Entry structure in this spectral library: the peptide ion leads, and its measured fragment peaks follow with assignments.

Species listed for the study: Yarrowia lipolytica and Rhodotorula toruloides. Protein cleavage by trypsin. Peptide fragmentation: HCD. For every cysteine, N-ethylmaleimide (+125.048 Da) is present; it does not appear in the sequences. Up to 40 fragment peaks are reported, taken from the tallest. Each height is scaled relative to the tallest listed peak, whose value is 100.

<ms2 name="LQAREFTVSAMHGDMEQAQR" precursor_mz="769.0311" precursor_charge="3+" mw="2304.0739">
<msms>
  <p mz="1360.568" I="7.0" assignment="y12"/>
  <p mz="1294.561" I="7.3"/>
  <p mz="1234.622" I="69.7" assignment="b11"/>
  <p mz="1206.625" I="18.5" assignment="a11"/>
  <p mz="1202.504" I="9.3" assignment="y10"/>
  <p mz="1103.582" I="33.1" assignment="b10"/>
  <p mz="1075.583" I="6.4" assignment="a10"/>
  <p mz="1071.461" I="45.7" assignment="y9"/>
  <p mz="1065.984" I="7.8" assignment="b19 2+"/>
  <p mz="1032.530" I="8.6"/>
  <p mz="1023.954" I="7.5" assignment="y18-NH3 2+"/>
  <p mz="966.436" I="10.7" assignment="b17 2+"/>
  <p mz="949.399" I="14.4"/>
  <p mz="945.521" I="8.9" assignment="b8"/>
  <p mz="934.403" I="100.0" assignment="y8"/>
  <p mz="902.416" I="14.1" assignment="b16 2+"/>
  <p mz="877.385" I="17.2" assignment="y7"/>
  <p mz="837.885" I="6.7" assignment="b15 2+"/>
  <p mz="786.335" I="14.3"/>
  <p mz="779.358" I="13.8"/>
  <p mz="778.350" I="8.7"/>
  <p mz="772.369" I="22.2" assignment="b14 2+"/>
  <p mz="763.027" I="30.9" assignment="precursor-H2O 3+"/>
  <p mz="762.355" I="20.8" assignment="y6"/>
  <p mz="760.389" I="20.4"/>
  <p mz="759.869" I="7.9"/>
  <p mz="714.855" I="12.8" assignment="b13 2+"/>
  <p mz="686.346" I="24.6" assignment="b12 2+"/>
  <p mz="680.790" I="8.0" assignment="y12 2+"/>
  <p mz="672.346" I="10.2"/>
  <p mz="637.272" I="8.3" assignment="y11 2+"/>
  <p mz="601.756" I="11.7" assignment="y10 2+"/>
  <p mz="536.235" I="66.6" assignment="y9 2+"/>
  <p mz="507.772" I="14.4" assignment="b9-H2O 2+"/>
  <p mz="502.273" I="9.4" assignment="y4"/>
  <p mz="243.106" I="7.0"/>
  <p mz="195.087" I="7.0" assignment="int. HG"/>
  <p mz="175.117" I="10.5" assignment="y1"/>
  <p mz="136.075" I="7.1"/>
  <p mz="110.070" I="26.0" assignment="imm H"/>
</msms>
</ms2>
Reliability: 0.99

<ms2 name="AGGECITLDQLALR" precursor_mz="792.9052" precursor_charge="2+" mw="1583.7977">
<msms>
  <p mz="1371.710" I="4.6"/>
  <p mz="1270.683" I="35.7" assignment="y10"/>
  <p mz="1258.628" I="8.1"/>
  <p mz="1145.542" I="13.0"/>
  <p mz="1144.542" I="6.7"/>
  <p mz="1042.625" I="30.0" assignment="y9"/>
  <p mz="1031.502" I="4.3"/>
  <p mz="929.541" I="100.0" assignment="y8"/>
  <p mz="902.458" I="5.4"/>
  <p mz="901.453" I="4.7"/>
  <p mz="828.493" I="29.7" assignment="y7"/>
  <p mz="783.901" I="3.8" assignment="precursor-H2O 2+"/>
  <p mz="770.413" I="3.5"/>
  <p mz="739.307" I="3.2" assignment="b7-H2O"/>
  <p mz="715.409" I="29.0" assignment="y6"/>
  <p mz="657.328" I="3.5"/>
  <p mz="656.271" I="4.8" assignment="b6"/>
  <p mz="628.276" I="8.5" assignment="a6"/>
  <p mz="611.247" I="3.3"/>
  <p mz="600.382" I="15.3" assignment="y5"/>
  <p mz="543.186" I="10.6" assignment="b5"/>
  <p mz="472.323" I="5.3" assignment="y4"/>
  <p mz="472.148" I="3.5" assignment="int. GGEC"/>
  <p mz="415.127" I="7.2" assignment="int. GEC"/>
  <p mz="383.191" I="3.1"/>
  <p mz="359.239" I="9.4" assignment="y3"/>
  <p mz="358.106" I="3.2" assignment="int. EC"/>
  <p mz="326.242" I="7.4"/>
  <p mz="315.129" I="8.1" assignment="b4"/>
  <p mz="314.152" I="6.0"/>
  <p mz="288.202" I="6.1" assignment="y2"/>
  <p mz="287.133" I="5.3" assignment="a4"/>
  <p mz="244.164" I="5.0"/>
  <p mz="244.091" I="5.7" assignment="int. DQ"/>
  <p mz="213.158" I="11.1"/>
  <p mz="201.068" I="4.2"/>
  <p mz="187.070" I="6.2" assignment="int. GE"/>
  <p mz="186.086" I="4.9" assignment="b3"/>
  <p mz="185.163" I="5.3"/>
  <p mz="175.118" I="6.1" assignment="y1"/>
</msms>
</ms2>
Reliability: 0.99

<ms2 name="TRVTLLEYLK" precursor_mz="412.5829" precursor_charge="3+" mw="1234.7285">
<msms>
  <p mz="684.440" I="11.2" assignment="b6"/>
  <p mz="665.386" I="58.1" assignment="y5"/>
  <p mz="611.329" I="18.6"/>
  <p mz="571.355" I="100.0" assignment="b5"/>
  <p mz="555.360" I="26.6"/>
  <p mz="552.301" I="63.2" assignment="y4"/>
  <p mz="543.359" I="32.3" assignment="a5"/>
  <p mz="534.292" I="27.2" assignment="y4-H2O"/>
  <p mz="529.621" I="7.9"/>
  <p mz="527.330" I="14.3"/>
  <p mz="458.272" I="65.8" assignment="b4"/>
  <p mz="447.181" I="9.9"/>
  <p mz="440.261" I="26.8" assignment="y7 2+"/>
  <p mz="430.274" I="9.6" assignment="a4"/>
  <p mz="423.260" I="25.7" assignment="y3"/>
  <p mz="406.198" I="12.9" assignment="int. LEY"/>
  <p mz="357.222" I="9.8" assignment="b3"/>
  <p mz="341.219" I="9.3"/>
  <p mz="333.196" I="8.1" assignment="y5 2+"/>
  <p mz="299.172" I="10.3"/>
  <p mz="293.113" I="16.9" assignment="int. EY"/>
  <p mz="269.104" I="10.5"/>
  <p mz="260.196" I="24.9" assignment="y2"/>
  <p mz="258.155" I="9.3" assignment="b2"/>
  <p mz="243.133" I="12.4" assignment="int. LE"/>
  <p mz="228.133" I="7.8"/>
  <p mz="227.175" I="11.4" assignment="int. LL"/>
  <p mz="215.641" I="10.2"/>
  <p mz="199.179" I="9.1" assignment="int. LL-CO"/>
  <p mz="193.108" I="8.4"/>
  <p mz="186.123" I="11.3"/>
  <p mz="185.164" I="11.2"/>
  <p mz="178.325" I="27.2"/>
  <p mz="169.097" I="12.1"/>
  <p mz="147.112" I="21.6" assignment="y1"/>
  <p mz="136.075" I="14.1" assignment="imm Y"/>
  <p mz="130.086" I="8.4" assignment="y1-NH3"/>
  <p mz="129.101" I="12.9" assignment="y1-H2O"/>
  <p mz="120.079" I="17.6"/>
  <p mz="110.071" I="13.0"/>
</msms>
</ms2>
Reliability: 0.99

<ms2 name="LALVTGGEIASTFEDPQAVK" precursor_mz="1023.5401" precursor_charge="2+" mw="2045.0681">
<msms>
  <p mz="1649.800" I="51.6" assignment="y16"/>
  <p mz="1613.739" I="25.3"/>
  <p mz="1548.758" I="45.6" assignment="y15"/>
  <p mz="1542.695" I="20.4"/>
  <p mz="1491.739" I="22.5" assignment="y14"/>
  <p mz="1305.667" I="35.6" assignment="y12"/>
  <p mz="1234.450" I="10.6"/>
  <p mz="1201.560" I="17.3"/>
  <p mz="1192.586" I="66.7" assignment="y11"/>
  <p mz="1121.547" I="56.1" assignment="y10"/>
  <p mz="1048.502" I="9.8"/>
  <p mz="1034.508" I="18.6" assignment="y9"/>
  <p mz="933.475" I="23.9" assignment="y8"/>
  <p mz="931.539" I="9.5"/>
  <p mz="777.382" I="9.0"/>
  <p mz="741.415" I="25.0" assignment="b8"/>
  <p mz="723.413" I="13.4" assignment="b8-H2O"/>
  <p mz="690.351" I="10.3"/>
  <p mz="657.355" I="18.6" assignment="y6"/>
  <p mz="642.349" I="12.7"/>
  <p mz="555.210" I="8.8"/>
  <p mz="542.331" I="100.0" assignment="y5"/>
  <p mz="500.285" I="12.8"/>
  <p mz="498.333" I="13.2" assignment="b5"/>
  <p mz="455.950" I="9.3"/>
  <p mz="401.214" I="87.4"/>
  <p mz="397.283" I="18.2" assignment="b4"/>
  <p mz="369.290" I="15.3"/>
  <p mz="334.140" I="37.7"/>
  <p mz="298.212" I="62.7" assignment="b3"/>
  <p mz="263.103" I="23.0"/>
  <p mz="253.191" I="11.8"/>
  <p mz="235.107" I="12.2"/>
  <p mz="200.598" I="7.6"/>
  <p mz="185.128" I="39.9" assignment="b2"/>
  <p mz="178.316" I="69.4"/>
  <p mz="175.119" I="11.6"/>
  <p mz="159.952" I="6.7"/>
  <p mz="157.134" I="10.0" assignment="a2"/>
  <p mz="135.607" I="6.9"/>
</msms>
</ms2>
Reliability: 0.99